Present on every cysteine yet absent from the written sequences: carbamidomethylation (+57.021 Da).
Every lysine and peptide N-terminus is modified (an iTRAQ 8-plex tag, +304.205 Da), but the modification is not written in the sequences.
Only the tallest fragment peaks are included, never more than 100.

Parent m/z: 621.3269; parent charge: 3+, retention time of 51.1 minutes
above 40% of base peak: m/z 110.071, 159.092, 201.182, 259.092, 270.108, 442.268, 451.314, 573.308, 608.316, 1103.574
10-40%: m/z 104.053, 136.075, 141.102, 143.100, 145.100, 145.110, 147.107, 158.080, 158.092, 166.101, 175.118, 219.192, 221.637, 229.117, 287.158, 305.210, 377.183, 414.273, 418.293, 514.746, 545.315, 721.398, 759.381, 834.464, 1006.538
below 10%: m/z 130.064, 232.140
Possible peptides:
* HMWPGDLINVYGR (0.99)
Modified residues: only the fixed ones
Calculated monoisotopic mass: 1860.9612 Da
Cleavages seen: 9 of 12
Protein match: Alpha-amylase (amy2A, D0EM61)
Location: 216-228
Protein's organism: Ctenopharyngodon idella
Order taken from the database: G5-D6, N9-Y11
Ion assignments: 104.053: immonium M | 110.071: immonium H | 136.075: immonium Y | 158.092: y1-NH3 | 159.092: immonium W | 175.118: y1 | 221.637: b1^2 | 229.117: internal DL | 232.140: y2 | 270.108: internal PGD | 287.158: b2^2 | 305.210: intact tag | 414.273: a1 | 442.268: b1 | 514.746: b6^2 | 545.315: a2 | 573.308: b2 | 608.316: y5 | 721.398: y6 | 759.381: b3 | 834.464: y7 | 1006.538: y9 | 1103.574: y10

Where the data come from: The proteins had been digested by trypsin. The instrument used was Q Exactive.